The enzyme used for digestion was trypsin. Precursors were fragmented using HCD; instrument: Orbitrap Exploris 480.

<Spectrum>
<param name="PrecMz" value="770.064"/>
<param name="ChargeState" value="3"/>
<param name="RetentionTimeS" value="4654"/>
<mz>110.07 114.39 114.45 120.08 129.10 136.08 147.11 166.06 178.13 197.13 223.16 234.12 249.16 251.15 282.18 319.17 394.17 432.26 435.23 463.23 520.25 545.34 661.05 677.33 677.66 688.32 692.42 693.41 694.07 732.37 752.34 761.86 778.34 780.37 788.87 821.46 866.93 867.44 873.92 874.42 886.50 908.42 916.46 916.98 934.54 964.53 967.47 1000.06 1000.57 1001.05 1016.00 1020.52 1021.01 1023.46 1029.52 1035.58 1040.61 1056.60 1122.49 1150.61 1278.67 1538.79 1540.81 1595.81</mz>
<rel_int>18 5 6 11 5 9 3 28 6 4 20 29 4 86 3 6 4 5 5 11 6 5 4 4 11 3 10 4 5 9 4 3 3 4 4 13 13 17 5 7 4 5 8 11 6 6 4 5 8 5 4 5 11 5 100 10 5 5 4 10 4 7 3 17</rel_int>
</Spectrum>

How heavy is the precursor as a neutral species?
2307.170 Da, i.e. (m/z − 1.00728) × 3.

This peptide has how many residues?
The peptide has 20 residues.

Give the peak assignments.
110.07 = immonium H; 120.08 = immonium F; 136.08 = immonium Y; 223.16 = a2; 251.15 = b2; 319.17 = y3; 432.26 = y4; 463.23 = HPEV internal; 520.25 = PEVHG internal; 545.34 = y5; 692.42 = y6; 732.37 = y19³⁺; 821.46 = y7; 866.93 = y15²⁺; 867.44 = b8; 873.92 = b15-NH3²⁺; 874.42 = b15-NH3²⁺ 13C; 916.46 = y16²⁺; 934.54 = y8; 1020.52 = y18-H2O²⁺; 1021.01 = y18-NH3²⁺; 1029.52 = y18²⁺; 1035.58 = y9; 1150.61 = y10; 1278.67 = y11; 1538.79 = y13; 1595.81 = y14

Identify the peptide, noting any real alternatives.
* LHPEVHGPYQDTLEFLLGSR: 0.99